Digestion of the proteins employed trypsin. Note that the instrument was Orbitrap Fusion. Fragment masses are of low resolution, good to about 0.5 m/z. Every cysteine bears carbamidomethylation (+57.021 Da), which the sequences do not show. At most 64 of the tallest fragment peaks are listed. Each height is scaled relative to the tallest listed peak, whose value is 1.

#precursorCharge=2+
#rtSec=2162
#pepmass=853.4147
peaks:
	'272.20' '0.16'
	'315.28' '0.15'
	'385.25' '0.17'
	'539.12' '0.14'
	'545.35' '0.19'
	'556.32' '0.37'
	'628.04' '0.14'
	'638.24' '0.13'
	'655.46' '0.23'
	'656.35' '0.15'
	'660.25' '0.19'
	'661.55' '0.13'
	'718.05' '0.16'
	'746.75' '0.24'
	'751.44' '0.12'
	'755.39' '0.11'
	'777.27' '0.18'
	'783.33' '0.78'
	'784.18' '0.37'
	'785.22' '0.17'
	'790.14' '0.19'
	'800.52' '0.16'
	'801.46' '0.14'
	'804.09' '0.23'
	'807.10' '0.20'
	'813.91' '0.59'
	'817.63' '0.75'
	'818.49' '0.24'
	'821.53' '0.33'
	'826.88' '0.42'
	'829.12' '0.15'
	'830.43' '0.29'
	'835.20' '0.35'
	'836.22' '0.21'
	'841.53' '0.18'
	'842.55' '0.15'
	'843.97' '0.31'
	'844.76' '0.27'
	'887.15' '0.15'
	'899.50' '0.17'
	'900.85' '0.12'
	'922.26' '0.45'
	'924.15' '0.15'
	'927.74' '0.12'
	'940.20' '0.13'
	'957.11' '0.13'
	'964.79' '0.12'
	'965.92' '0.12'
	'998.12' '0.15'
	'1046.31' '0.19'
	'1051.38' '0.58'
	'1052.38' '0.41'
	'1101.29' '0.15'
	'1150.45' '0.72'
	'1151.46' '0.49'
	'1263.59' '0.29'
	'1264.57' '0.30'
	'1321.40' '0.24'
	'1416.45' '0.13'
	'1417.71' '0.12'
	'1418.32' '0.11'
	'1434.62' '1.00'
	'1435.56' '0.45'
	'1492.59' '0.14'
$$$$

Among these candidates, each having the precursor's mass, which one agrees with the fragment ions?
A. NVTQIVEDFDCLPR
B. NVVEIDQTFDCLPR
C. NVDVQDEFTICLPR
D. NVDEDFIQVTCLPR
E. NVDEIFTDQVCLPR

Best fit: A
The counts of b and y ions that match are 19 for A, 13 for B, 10 for C, 7 for D and 9 for E.

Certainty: almost certain, 99%
Explained peaks: b12 at 1434.62; y9 at 1150.45; y8 at 1051.38; y9 iso1 at 1151.46; b12 iso1 at 1435.56; y7 at 922.26; y8 iso1 at 1052.38; b5 at 556.32; precursor-H2O^2+ at 843.97; y10 at 1263.59; y12^2+ at 746.75; b11 at 1321.40; b6 at 655.46; y6 at 807.10; y4 at 545.35; b9 at 1046.31; y5 at 660.25; y3 at 385.25; b8 at 899.50; y2 at 272.20; b3 at 315.28; y12 at 1492.59; b5-NH3 at 539.12; b6-NH3 at 638.24; b12-H2O at 1416.45; b12-NH3 at 1417.71